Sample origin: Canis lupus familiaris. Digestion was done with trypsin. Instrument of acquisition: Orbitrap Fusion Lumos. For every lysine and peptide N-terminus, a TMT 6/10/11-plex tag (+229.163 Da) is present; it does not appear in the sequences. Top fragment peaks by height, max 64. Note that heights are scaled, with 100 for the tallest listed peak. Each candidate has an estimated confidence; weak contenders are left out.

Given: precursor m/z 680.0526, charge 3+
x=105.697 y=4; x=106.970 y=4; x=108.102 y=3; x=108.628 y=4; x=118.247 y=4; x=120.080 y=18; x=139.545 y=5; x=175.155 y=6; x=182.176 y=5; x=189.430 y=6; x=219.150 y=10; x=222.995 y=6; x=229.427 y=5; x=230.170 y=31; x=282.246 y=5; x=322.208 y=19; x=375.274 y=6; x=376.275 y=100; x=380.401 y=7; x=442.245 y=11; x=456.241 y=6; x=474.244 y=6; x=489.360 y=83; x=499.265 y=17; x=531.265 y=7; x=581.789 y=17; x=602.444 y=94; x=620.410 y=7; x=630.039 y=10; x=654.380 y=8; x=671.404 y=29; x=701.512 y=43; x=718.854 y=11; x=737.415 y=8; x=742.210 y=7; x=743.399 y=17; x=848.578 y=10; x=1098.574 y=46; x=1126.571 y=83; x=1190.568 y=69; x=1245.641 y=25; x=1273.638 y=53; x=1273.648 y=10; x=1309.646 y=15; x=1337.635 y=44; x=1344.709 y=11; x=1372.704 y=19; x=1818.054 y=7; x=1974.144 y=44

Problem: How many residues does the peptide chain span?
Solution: 13 amino acid residues.

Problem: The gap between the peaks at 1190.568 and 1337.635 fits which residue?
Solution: The spacing of 147.067 matches phenylalanine (F), whose residue mass is 147.068.

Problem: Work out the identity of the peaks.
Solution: Imm-F at 120.08; whole tag at 230.17; y1+ at 376.28; b6++ at 474.24; y2+ at 489.36; b7++ at 531.27; y3+ at 602.44; b4-NH3+ at 654.38; b4+ at 671.40; y4+ at 701.51; b10++ at 718.85; y5+ at 848.58; b8-CH4SO+ at 1126.57; b8+ at 1190.57; b9-CH4SO+ at 1273.64; a9+ at 1309.65; b9+ at 1337.64; b10-CH4SO+ at 1372.70

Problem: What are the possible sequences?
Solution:
1. LRGDM[Oxidation]ENEFVLIK, probability 99%

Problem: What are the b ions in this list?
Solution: b4, b6, b7, b8, b9 and b10.

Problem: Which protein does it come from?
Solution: Keratin, type II cytoskeletal 8 (KRT8, A0A8C0TLW9), residues 193 to 205.

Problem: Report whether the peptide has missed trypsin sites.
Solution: The chain stayed uncut after R2, which makes 1.

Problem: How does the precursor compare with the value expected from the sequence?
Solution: The m/z calculates to 680.0518, so the error is +1.2 ppm.